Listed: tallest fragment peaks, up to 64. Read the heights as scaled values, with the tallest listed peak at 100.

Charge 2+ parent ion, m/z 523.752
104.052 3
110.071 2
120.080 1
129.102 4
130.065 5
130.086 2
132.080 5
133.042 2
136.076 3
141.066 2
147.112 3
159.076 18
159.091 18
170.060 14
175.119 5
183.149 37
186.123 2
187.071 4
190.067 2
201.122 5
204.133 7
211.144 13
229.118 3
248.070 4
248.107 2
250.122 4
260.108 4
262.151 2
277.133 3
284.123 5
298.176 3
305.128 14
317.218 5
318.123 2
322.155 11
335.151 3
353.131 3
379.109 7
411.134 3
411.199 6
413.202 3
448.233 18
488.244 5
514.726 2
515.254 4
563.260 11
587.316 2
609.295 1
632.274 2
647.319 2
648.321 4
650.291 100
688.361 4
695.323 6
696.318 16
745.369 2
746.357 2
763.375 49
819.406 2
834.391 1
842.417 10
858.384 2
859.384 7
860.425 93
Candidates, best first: {"DAPLSDLC(cam)R": 0.99}
Modified residues: carbamidomethylation on C8
Monoisotopic mass: 1045.4862 Da
Backbone bonds with an ion: 7 of 8
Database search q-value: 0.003
Order not shown by the fragments: D1-A2
Peaks accounted for:
104.052 3 unassigned
110.071 2 unassigned
120.080 1 unassigned
129.102 4 unassigned
130.065 5 unassigned
130.086 2 unassigned
132.080 5 unassigned
133.042 2 C(cam) immonium
136.076 3 unassigned
141.066 2 unassigned
147.112 3 unassigned
159.076 18 a2
159.091 18 unassigned
170.060 14 unassigned
175.119 5 y1
183.149 37 internal PL-CO
186.123 2 unassigned
187.071 4 b2
190.067 2 unassigned
201.122 5 internal LS
204.133 7 unassigned
211.144 13 internal PL
229.118 3 internal DL
248.070 4 unassigned
248.107 2 unassigned
250.122 4 unassigned
260.108 4 unassigned
262.151 2 unassigned
277.133 3 unassigned
284.123 5 b3
298.176 3 internal PLS
305.128 14 unassigned
317.218 5 unassigned
318.123 2 y2-NH3
322.155 11 unassigned
335.151 3 y2
353.131 3 unassigned
379.109 7 unassigned
411.134 3 unassigned
411.199 6 unassigned
413.202 3 internal PLSD
448.233 18 y3
488.244 5 unassigned
514.726 2 unassigned
515.254 4 unassigned
563.260 11 y4
587.316 2 unassigned
609.295 1 unassigned
632.274 2 y5-H2O
647.319 2 unassigned
648.321 4 unassigned
650.291 100 y5
688.361 4 unassigned
695.323 6 unassigned
696.318 16 unassigned
745.369 2 y6-H2O
746.357 2 unassigned
763.375 49 y6
819.406 2 unassigned
834.391 1 unassigned
842.417 10 y7-H2O
858.384 2 unassigned
859.384 7 unassigned
860.425 93 y7

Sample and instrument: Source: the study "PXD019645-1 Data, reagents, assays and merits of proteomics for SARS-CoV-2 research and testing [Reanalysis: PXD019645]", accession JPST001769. The proteins were cleaved with trypsin. Source instrument: Orbitrap Fusion Lumos.